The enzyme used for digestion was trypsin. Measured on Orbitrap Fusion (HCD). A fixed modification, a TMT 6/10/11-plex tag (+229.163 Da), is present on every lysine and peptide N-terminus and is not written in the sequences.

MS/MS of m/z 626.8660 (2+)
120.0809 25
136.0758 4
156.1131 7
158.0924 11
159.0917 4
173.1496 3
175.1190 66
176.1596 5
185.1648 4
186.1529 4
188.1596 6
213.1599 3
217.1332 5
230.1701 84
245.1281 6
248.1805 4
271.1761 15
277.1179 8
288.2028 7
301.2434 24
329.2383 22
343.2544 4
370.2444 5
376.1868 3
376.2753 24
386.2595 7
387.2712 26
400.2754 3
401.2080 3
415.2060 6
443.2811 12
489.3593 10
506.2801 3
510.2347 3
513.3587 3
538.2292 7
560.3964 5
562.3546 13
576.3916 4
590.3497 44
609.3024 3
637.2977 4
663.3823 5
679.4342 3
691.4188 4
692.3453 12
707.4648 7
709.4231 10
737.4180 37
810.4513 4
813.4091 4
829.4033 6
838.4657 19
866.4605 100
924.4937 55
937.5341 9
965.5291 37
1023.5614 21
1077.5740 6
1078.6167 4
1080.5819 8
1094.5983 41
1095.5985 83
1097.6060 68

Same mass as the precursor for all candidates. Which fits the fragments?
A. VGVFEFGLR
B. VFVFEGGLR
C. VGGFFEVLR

Candidate C, VGGFFEVLR.

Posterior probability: 0.99
Annotated peaks:
- y1, 175.1190
- y2, 288.2028
- y3, 387.2712
- y5, 663.3823
- y6, 810.4513
- y8, 924.4937
- b1, 329.2383
- b2, 386.2595
- b3, 443.2811
- b4, 590.3497
- b5, 737.4180
- b6, 866.4605
- b7, 965.5291
- b8, 1078.6167
- y1-NH3, 158.0924
- y2-NH3, 271.1761
- y3-NH3, 370.2444
- a1, 301.2434
- a4, 562.3546
- a5, 709.4231
- a6, 838.4657
- a7, 937.5341
- int(VL-CO), 185.1648
- int(VL), 213.1599
- int(FE), 277.1179
- int(FEV), 376.1868
- immonium F, 120.0809
- intact tag, 230.1701